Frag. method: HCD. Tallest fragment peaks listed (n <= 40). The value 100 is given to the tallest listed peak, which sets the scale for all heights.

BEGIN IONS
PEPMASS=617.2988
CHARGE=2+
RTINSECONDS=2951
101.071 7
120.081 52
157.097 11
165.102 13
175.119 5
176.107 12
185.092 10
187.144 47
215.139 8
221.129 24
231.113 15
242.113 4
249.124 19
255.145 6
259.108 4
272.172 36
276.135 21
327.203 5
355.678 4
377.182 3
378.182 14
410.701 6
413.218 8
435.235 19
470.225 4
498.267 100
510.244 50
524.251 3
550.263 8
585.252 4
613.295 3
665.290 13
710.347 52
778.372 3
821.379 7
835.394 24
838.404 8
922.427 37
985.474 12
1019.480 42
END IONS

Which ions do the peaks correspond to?
y(1) +R 175.119, y(2) +P 272.172, y(4) +PE 498.267, y(5) +D 613.295, y(6) +P 710.347, y(6)++ 355.678, y(7) +Q 838.404, y(8) +F 985.474, b(2) +FT 249.124, b(4) +FQ 524.251, y(2)-NH3 255.145, y(7)-NH3 821.379, y(7)-H2O++ 410.701, b(2)-H2O 231.113, b(3)-H2O 378.182, a(2) 221.129, int. FQ 276.135, int. TFQ 377.182, immonium Q 101.071, immonium F 120.081

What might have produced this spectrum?
* FTFQPDPEPR	99%

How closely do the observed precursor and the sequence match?
The calculated value is m/z 617.2986, and the resulting error is +0.4 ppm.

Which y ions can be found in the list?
y1, y2, y4, y5, y6, y7 and y8.

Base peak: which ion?
What appears at m/z 498.267 is y(4), namely the last 4 residues (PEPR), charge 1+.

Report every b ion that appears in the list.
b2 and b4.